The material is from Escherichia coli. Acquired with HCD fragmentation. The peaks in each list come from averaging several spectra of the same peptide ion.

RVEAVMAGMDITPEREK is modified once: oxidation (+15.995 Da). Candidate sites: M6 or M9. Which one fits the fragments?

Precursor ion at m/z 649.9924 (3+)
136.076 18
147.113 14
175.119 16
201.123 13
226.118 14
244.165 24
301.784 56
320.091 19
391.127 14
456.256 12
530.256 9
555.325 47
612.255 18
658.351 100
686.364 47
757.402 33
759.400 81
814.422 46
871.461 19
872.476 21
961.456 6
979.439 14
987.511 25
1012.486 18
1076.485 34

On the basis of b6+ at 686.364, b7+ at 757.402 and b8+ at 814.422, the site that fits is M9, not M6. M9 carries the modification: RVEAVMAGM(ox)DITPEREK.

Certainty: 99%
Peak annotations: y1+ = 147.113, int(GM(ox)D) = 320.091, int(AGM(ox)D) = 391.127, b4+ = 456.256, b5+ = 555.325, y5+ = 658.351, b6+ = 686.364, b7+ = 757.402, y6+ = 759.400, b8+ = 814.422, y7+ = 872.476, b9+ = 961.456, y8+ = 987.511, b10-CH4SO+ = 1012.486, b10+ = 1076.485